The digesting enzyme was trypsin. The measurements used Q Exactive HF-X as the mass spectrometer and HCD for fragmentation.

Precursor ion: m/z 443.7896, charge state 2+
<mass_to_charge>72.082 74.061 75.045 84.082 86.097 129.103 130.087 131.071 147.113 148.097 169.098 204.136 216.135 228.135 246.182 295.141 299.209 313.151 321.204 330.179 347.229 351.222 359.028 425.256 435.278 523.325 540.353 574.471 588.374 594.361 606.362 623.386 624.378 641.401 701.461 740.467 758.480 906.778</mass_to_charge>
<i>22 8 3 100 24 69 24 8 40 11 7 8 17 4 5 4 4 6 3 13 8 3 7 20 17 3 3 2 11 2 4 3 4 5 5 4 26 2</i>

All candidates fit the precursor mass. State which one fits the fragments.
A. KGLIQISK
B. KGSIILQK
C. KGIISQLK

A: KGLIQISK. The number of matched b and y ions is 8 for A, 4 for B and 6 for C.

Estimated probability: 99%
Fragment ions: 84.082 = immonium K-NH3; 86.097 = immonium L/I; 129.103 = y1-H2O; 130.087 = y1-NH3; 147.113 = y1; 169.098 = b2-NH3; 216.135 = y2-H2O; 299.209 = b3; 347.229 = y3; 435.278 = parent-NH3 2+; 523.325 = b5-NH3; 540.353 = b5; 588.374 = y5; 701.461 = y6; 740.467 = b7; 758.480 = y7